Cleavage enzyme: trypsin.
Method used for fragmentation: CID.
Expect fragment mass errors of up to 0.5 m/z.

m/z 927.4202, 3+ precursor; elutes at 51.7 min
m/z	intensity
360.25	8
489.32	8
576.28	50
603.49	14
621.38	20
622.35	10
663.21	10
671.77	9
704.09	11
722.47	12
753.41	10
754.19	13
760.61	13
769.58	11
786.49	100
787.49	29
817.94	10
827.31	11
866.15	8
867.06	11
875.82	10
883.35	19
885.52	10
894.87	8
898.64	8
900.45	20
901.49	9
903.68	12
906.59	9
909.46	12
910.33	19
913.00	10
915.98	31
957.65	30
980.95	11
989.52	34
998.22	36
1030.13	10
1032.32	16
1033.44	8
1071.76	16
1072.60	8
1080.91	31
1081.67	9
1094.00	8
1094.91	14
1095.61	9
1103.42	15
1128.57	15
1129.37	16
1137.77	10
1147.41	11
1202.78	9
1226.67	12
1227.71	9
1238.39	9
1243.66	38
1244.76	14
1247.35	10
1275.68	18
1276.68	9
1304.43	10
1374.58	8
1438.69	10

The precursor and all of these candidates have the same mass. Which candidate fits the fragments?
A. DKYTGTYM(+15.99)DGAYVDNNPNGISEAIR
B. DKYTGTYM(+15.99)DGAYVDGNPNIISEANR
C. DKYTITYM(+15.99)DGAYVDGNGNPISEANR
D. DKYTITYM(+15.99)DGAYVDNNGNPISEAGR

(C)
Matched b and y ions by option: 4 for A, 6 for B, 25 for C and 17 for D.

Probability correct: 0.99
Labelled peaks:
360.25: y3
489.32: y4
576.28: y5
621.38: b5
671.77: y13++
722.47: b6
753.41: y14++
760.61: b13-H2O++
769.58: b13++
786.49: y7
787.49: y7 iso1
827.31: b14++
885.52: b7
900.45: y8
901.49: y8 iso1
903.68: b16-H2O++
957.65: y9
998.22: b18++
1030.13: y19++
1071.76: y10 or y20-H2O++
1080.91: y20++
1103.42: b20++
1128.57: y11
1147.41: b9
1243.66: y12
1244.76: y12 iso1
1275.68: b11
1276.68: b11 iso1
1438.69: b12